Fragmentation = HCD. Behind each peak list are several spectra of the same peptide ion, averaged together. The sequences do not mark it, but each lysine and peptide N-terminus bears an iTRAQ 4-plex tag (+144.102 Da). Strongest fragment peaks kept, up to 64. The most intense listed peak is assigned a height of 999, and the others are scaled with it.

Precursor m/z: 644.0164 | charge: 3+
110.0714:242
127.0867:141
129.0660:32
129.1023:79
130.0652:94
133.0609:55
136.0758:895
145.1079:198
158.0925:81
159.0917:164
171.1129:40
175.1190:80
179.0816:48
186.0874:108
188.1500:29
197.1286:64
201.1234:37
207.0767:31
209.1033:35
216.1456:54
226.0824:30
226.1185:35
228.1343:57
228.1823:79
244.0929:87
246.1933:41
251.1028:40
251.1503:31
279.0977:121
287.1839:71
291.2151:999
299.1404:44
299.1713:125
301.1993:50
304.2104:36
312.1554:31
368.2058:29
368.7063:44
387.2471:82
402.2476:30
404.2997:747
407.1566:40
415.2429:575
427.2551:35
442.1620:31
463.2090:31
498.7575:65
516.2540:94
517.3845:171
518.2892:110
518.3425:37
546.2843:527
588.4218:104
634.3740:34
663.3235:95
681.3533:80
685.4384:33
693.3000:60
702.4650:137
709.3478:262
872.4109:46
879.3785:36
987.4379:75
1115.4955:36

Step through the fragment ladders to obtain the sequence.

Neutral precursor mass: 1929.027 Da, from m/z 644.0164 at charge 3+.

y series (read from the C-terminus; start 19.018, water plus a proton):
y1 291.2151: +272.1973 = K(+144.10)
y2 404.2997: +113.0846 = L/I
y3 517.3845: +113.0848 = L/I
y4 588.4218: +71.0373 = A
y5 702.4650: +114.0432 = N
Last y -> MH+ (whole peptide): 1227.57 = an unassigned stretch

b ladder from the N-terminus, baseline proton = 1.007:
b1 216.1456: +215.1383 = A with the terminal +144.10
b2 287.1839: +71.0383 = A
b3 415.2429: +128.0590 = Q
b4 546.2843: +131.0414 = M
b5 709.3478: +163.0635 = Y
b6 872.4109: +163.0631 = Y
b7 987.4379: +115.0270 = D
b8 1115.4955: +128.0576 = Q

From b 1115.4955, y 702.4650 and the neutral mass: 113.08 = L/I

Matched to AAQMYYDQINAILK, 1929.027 Da calc. Caveat: nothing in these steps tells L from I.

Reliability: 99%
Interpreted peaks: 291.2151 -> y1, 136.0758 -> Y immonium, 404.2997 -> y2, 415.2429 -> b3, 546.2843 -> b4, 709.3478 -> b5, 145.1079 -> tag ion, 517.3845 -> y3, 702.4650 -> y5, 299.1713 -> int(INA), 279.0977 -> int(YD), 518.2892 -> a4, 186.0874 -> int(NA), 588.4218 -> y4, 244.0929 -> int(DQ), 387.2471 -> a3, 158.0925 -> int(NA-CO), 681.3533 -> a5, 987.4379 -> b7, 287.1839 -> b2, 228.1343 -> int(IN), 216.1456 -> b1, 872.4109 -> b6, 251.1028 -> int(YD-CO), 407.1566 -> int(YDQ), 1115.4955 -> b8, 685.4384 -> y5-NH3, 442.1620 -> int(YYD), 188.1500 -> a1